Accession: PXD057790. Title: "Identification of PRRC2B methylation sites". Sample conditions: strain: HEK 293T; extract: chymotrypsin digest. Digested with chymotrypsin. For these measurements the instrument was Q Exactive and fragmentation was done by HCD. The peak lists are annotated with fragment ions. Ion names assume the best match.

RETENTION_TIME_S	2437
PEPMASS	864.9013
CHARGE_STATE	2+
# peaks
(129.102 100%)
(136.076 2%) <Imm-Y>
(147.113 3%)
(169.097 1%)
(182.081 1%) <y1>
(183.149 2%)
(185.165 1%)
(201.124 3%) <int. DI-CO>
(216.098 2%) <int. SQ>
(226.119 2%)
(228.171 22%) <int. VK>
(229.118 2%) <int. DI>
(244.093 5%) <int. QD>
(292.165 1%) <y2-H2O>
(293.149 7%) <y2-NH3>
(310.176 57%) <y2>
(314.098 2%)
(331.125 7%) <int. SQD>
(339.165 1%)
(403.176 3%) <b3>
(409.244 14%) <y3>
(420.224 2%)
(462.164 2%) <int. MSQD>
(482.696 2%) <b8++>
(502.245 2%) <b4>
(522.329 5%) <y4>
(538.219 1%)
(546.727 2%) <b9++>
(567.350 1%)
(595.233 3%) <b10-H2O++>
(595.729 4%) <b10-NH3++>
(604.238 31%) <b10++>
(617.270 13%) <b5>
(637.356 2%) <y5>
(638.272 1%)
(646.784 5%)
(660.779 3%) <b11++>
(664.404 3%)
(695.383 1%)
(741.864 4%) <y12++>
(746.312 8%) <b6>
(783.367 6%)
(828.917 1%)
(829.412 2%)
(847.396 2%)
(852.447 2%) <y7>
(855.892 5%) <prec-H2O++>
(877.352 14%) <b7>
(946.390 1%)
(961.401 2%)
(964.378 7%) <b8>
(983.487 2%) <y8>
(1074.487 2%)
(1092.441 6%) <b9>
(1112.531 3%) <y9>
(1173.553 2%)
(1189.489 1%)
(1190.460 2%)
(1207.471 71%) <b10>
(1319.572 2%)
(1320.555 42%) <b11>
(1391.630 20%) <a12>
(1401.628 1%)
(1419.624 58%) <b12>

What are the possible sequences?
MDRVDEMSQDIVKY
Match confidence: 0.99

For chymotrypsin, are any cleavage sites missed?
No site was missed.

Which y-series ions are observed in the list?
y1, y2, y3, y4, y5, y7, y8, y9 and y12.

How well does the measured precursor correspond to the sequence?
The calculated m/z comes out at 864.9002, for an error of +1.3 ppm.

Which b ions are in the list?
b3, b4, b5, b6, b7, b8, b9, b10, b11 and b12.